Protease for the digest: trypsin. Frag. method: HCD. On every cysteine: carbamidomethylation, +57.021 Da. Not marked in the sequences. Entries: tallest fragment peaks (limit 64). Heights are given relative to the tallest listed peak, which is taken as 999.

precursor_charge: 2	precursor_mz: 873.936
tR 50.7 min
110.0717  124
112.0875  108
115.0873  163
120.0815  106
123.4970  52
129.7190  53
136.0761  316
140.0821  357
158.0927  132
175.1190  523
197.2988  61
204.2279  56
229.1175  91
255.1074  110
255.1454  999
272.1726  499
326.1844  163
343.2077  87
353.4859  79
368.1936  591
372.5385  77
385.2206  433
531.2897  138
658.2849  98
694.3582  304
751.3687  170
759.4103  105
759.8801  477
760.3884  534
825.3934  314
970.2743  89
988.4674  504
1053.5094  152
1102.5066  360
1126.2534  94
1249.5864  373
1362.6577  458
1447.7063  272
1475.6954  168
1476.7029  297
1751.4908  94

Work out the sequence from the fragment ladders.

Precursor record: m/z 873.936 | charge 2+ | neutral mass 1745.857 Da.

y series | from C-terminus | start H2O + H+ (19.018):
y1 175.1190: +156.1012 = R
y2 272.1726: +97.0536 = P
y3 343.2077: +71.0351 = A
y5 531.2897: +188.0820 = maybe S + T; order not shown
y6 694.3582: +163.0685 = Y
y7 825.3934: +131.0352 = M
y8 988.4674: +163.0740 = Y
y9 1102.5066: +114.0392 = N
y10 1249.5864: +147.0798 = F
y11 1362.6577: +113.0713 = L/I
From the final y ion to the full peptide (MH+): 384.21 = an unassigned stretch

Here is the b series, read from the N-terminus and starting from a proton (1.007):
b2 229.1175: +228.1102 = maybe D + L/I, or E + V, or M + P; order not shown
b3 385.2206: +156.1031 = R
b? 759.4103: +374.1897 = an unassigned stretch
b? 1053.5094: +294.0991 = maybe F + M(+15.99), or M + Y; order not shown
b? 1475.6954: +422.1860 = an unassigned stretch
Final b -> MH+ less water: 253.16 = maybe P + R; order not shown

Partial sequence: <228.1102>RLFNYMY<188.0820>APR. Mass does not tell L from I, so L stands for either.

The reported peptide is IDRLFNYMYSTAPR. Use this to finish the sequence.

228.1102 Da is ID, whose residues add up to 228.111.
188.0820 Da is ST, whose residues add up to 188.080.
Its calculated mass is 1745.856 Da, and the precursor gives 1745.857.

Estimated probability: 99%
Identified fragments: 112.0875 [R-NH3 immonium], 120.0815 [F immonium], 136.0761 [Y immonium], 158.0927 [y1-NH3], 175.1190 [y1], 229.1175 [b2], 255.1454 [y2-NH3], 272.1726 [y2], 326.1844 [y3-NH3], 343.2077 [y3], 368.1936 [b3-NH3], 385.2206 [b3], 531.2897 [y5], 694.3582 [y6], 751.3687 [y12-NH3++], 759.4103 [b6], 759.8801 [y12++], 760.3884 [y12++ isotope], 825.3934 [y7], 988.4674 [y8], 1053.5094 [b8], 1102.5066 [y9], 1249.5864 [y10], 1362.6577 [y11], 1447.7063 [a12], 1475.6954 [b12], 1476.7029 [b12 isotope]